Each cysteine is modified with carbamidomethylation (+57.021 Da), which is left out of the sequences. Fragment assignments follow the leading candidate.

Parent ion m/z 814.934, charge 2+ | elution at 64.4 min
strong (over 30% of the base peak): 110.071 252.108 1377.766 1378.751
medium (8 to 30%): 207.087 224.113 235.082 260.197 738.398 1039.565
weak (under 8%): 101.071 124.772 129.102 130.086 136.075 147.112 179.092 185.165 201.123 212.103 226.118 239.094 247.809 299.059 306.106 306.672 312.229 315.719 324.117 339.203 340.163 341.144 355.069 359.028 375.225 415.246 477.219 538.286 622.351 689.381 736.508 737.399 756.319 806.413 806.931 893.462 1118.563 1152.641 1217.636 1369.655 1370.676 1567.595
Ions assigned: 147.112: y(1) +K, 260.197: y(2) +I, 375.225: y(3) +D, 538.286: y(4) +Y, 738.398: y(6) +SL, 1039.565: y(9) +STL, 1152.641: y(10) +I, 1377.766: y(12) +PQ, 689.381: y(12)(2+), 252.108: b(2) +HN, 477.219: b(4) +PQ, 1369.655: b(12), 129.102: y(1)-H2O, 130.086: y(1)-NH3, 737.399: y(13)-H2O(2+), 235.082: b(2)-NH3, 224.113: a(2), 806.413: parent-NH3(2+), 201.123: IS internal, 212.103: NP internal, 226.118: PQ internal, 339.203: PQI internal, 340.163: NPQ internal, 101.071: imm(Q), 110.071: imm(H), 136.075: imm(Y)
Matches:
- HNPQISTLSLYDIK (confidence 0.99)
Mods: none; Formula: C73H117N19O23; Cleavages seen: 8 of 13; Taxon: Drosophila melanogaster; Neutral mass: 1627.853 Da; Stretches of unproven order: H1-N2, P3-Q4, S6-L8, S9-L10

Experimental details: Taxonomy: Drosophila melanogaster. The sample: strain: w1118; material: sperm from seminal vesicles; time: 7 days old; medium: cornmeal medium. Digest: trypsin. The experiment used Q Exactive as its mass spectrometer.